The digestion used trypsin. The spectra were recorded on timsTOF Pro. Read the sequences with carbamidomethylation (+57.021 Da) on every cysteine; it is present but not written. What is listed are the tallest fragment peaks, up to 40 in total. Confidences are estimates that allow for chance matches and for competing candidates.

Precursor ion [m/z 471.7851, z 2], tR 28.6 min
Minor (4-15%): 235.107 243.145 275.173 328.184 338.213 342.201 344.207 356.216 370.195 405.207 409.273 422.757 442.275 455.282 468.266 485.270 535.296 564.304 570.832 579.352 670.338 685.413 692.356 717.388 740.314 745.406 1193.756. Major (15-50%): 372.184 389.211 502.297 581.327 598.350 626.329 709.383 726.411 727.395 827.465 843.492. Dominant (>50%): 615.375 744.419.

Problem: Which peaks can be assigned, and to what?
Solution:
  744.419 y6
  615.375 y5
  727.395 y6-NH3
  843.492 y7
  598.350 y5-NH3
  502.297 y4
  389.211 y3
  726.411 y6-H2O
  372.184 y3-NH3
  356.216 internal-ELL
  275.173 y2
  342.201 internal-VEL
  485.270 y4-NH3
  328.184 b3
  455.282 internal-VELL
  243.145 internal-NK

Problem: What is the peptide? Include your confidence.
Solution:
* VVELLNKQ: 99%